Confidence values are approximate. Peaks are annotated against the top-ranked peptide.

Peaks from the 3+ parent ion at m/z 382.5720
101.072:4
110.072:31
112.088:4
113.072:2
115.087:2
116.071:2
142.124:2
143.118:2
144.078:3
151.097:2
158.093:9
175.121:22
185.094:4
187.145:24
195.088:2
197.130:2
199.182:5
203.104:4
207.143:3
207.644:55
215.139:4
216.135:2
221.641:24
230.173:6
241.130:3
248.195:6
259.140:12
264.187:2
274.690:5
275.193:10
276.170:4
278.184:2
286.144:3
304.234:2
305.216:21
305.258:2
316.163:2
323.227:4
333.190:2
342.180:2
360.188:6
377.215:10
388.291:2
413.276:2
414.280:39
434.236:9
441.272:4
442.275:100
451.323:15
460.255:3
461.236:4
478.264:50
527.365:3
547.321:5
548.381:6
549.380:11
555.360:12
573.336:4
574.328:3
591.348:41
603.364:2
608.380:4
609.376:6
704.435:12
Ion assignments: 110.072 is immonium H | 112.088 is immonium R-NH3 | 158.093 is y1-NH3 | 175.121 is y1 | 185.094 is internal-TT-H2O | 187.145 is internal-IT-CO | 197.130 is internal-IT-H2O | 203.104 is internal-TT | 215.139 is internal-IT | 221.641 is b1^2 | 259.140 is y2-NH3 | 276.170 is y2 | 278.184 is b2^2 | 305.216 is intact tag | 360.188 is y3-NH3 | 377.215 is y3 | 414.280 is a1 | 442.275 is b1 | 460.255 is y4-H2O | 461.236 is y4-NH3 | 478.264 is y4 | 527.365 is a2 | 555.360 is b2 | 573.336 is y5-H2O | 574.328 is y5-NH3 | 591.348 is y5 | 704.435 is y6
Proposed peptide: [TMTpro]-HIITTTR
P(correct): 0.99
Elemental formula: C44[13C]7H89N13[15N]2O14; Calculated mass: 1144.6889 Da; Mass error: +4.6 ppm; Share of listed intensity explained: 70%; Bond coverage: 6 of 6; Protein match: 3'(2'),5'-bisphosphate nucleotidase 1 (Bpnt1, Q9Z0S1); Species: Mus musculus; Order not fixed by the main ion series: none

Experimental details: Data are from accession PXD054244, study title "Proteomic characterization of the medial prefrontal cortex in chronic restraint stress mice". Sample: Mus musculus. Digestion: trypsin. Data were collected on Orbitrap Fusion Lumos.